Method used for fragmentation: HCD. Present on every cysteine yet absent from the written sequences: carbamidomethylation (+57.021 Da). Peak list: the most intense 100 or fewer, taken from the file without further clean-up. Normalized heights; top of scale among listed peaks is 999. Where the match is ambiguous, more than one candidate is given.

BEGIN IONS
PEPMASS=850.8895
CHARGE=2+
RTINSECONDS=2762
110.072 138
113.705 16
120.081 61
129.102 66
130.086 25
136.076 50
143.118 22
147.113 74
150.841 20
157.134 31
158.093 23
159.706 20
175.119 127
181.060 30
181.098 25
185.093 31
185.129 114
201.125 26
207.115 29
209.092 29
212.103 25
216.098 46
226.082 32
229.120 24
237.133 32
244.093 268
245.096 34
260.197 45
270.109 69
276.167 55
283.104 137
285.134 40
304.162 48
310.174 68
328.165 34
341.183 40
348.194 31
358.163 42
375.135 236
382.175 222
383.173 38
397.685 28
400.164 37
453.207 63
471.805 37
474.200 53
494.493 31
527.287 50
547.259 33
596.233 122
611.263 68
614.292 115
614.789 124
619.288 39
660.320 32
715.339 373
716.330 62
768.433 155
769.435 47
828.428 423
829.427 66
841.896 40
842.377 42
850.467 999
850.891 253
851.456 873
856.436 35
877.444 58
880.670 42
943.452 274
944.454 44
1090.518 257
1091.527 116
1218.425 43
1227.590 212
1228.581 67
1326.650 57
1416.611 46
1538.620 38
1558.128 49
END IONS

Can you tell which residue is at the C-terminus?
R = arginine.

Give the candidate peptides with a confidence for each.
NEMVHFDLPGQEER
Confidence in the match: 99%
Also possible: none close

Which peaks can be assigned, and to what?
175.119: y_1, 304.162: y_2, 715.339: y_6, 828.428: y_7, 943.452: y_8, 1090.518: y_9, 1227.590: y_10, 614.292: y_10^2, 1326.650: y_11, 244.093: b_2, 375.135: b_3, 474.200: b_4, 611.263: b_5, 158.093: y_1-NH3, 226.082: b_2-H2O, 216.098: a_2, 842.377: p-NH3^2, 850.891: p^2, 201.125: int DL-CO, 229.120: int DL, 237.133: int VH, 285.134: int HF, 400.164: int HFD, 110.072: imm. H, 120.081: imm. F, 245.096: b_2 iso1, 614.789: y_10^2 iso1, 829.427: y_7 iso1, 944.454: y_8 iso1, 1091.527: y_9 iso1

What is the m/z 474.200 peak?
mz=474.200; ion=b_4; description=the first 4 residues (NEMV), charge 1+

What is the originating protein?
ATPase family AAA domain-containing protein 3A (ATAD3A, Q9NVI7), residues 468 to 481.

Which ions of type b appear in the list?
b2, b3, b4 and b5.

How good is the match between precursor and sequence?
Theoretical m/z 850.8885; mass error +1.2 ppm.